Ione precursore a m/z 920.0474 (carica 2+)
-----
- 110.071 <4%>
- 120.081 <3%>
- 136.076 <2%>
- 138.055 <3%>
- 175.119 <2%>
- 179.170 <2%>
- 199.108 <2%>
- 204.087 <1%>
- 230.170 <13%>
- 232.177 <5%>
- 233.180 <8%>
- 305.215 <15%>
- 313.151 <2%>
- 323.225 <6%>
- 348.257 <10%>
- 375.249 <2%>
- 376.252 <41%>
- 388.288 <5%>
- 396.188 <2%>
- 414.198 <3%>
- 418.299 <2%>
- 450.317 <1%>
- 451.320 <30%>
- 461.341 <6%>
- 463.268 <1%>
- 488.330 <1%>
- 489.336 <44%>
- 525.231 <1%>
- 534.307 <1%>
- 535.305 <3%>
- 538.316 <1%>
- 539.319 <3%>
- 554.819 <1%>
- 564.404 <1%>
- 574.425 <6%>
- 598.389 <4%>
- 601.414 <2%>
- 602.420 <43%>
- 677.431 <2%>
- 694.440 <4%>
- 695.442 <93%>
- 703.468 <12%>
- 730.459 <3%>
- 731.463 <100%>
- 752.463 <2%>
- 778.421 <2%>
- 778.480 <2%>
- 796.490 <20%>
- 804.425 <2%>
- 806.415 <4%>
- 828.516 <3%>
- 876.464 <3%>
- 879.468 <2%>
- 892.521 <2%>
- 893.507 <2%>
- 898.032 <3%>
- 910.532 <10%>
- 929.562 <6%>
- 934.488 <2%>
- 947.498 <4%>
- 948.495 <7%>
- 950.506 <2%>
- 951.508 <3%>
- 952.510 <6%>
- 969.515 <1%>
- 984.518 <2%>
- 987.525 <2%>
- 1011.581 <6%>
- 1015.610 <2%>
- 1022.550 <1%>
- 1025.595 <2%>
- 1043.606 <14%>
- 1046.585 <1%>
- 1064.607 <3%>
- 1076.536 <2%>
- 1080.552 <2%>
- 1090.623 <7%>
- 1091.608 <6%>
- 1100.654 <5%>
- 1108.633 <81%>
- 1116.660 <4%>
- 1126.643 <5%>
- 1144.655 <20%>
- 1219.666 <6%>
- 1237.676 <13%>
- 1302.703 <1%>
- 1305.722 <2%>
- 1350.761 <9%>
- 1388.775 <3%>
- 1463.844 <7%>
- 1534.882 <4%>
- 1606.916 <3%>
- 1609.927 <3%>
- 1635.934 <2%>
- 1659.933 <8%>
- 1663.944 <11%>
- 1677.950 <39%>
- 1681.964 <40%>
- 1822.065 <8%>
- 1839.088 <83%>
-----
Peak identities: 451.320 = y1, 598.389 = y2, 695.442 = y3, 796.490 = y4, 910.532 = y5, 1011.581 = y6, 1108.633 = y7, 554.819 = y7++, 1237.676 = y8, 1350.761 = y9, 1463.844 = y10, 376.252 = b1, 489.336 = b2, 602.420 = b3, 731.463 = b4, 828.516 = b5, 929.562 = b6, 1043.606 = b7, 1144.655 = b8, 1388.775 = b10, 677.431 = y3-H2O, 778.480 = y4-H2O, 892.521 = y5-H2O, 893.507 = y5-NH3, 1090.623 = y7-H2O, 1091.608 = y7-NH3, 1219.666 = y8-H2O, 1025.595 = b7-H2O, 1126.643 = b8-H2O, 348.257 = a1, 461.341 = a2, 574.425 = a3, 703.468 = a4, 1015.610 = a7, 1116.660 = a8, 1839.088 = p, 199.108 = PT internal, 313.151 = PTN internal, 414.198 = PTNT internal, 120.081 = F immonium, 305.215 = whole tag
Candidates:
- (tmtpro)-ALLEPTNTPFK(tmtpro): 0.99
Mods: a TMTpro tag on the N-terminus and a TMTpro tag on K11
Formula: C73[13C]14H141N15[15N]4O23
Calculated mass: 1838.0799 Da
Matched intensity: 74%
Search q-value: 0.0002
Protein match: DmX-like protein 1 (Dmxl1, A0A8I5ZU67)
Species: Rattus norvegicus
Precursor neutral mass: 1838.080 Da

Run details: Sample source (organism): Rattus norvegicus. Experimental condition: material: hippocampus; time: aged (70 weeks old at start); tmt mix: ethanol gavage and water gavage rats; fraction: 12. Enzymatic digestion was performed using trypsin. What were the spectra measured on? Q Exactive HF.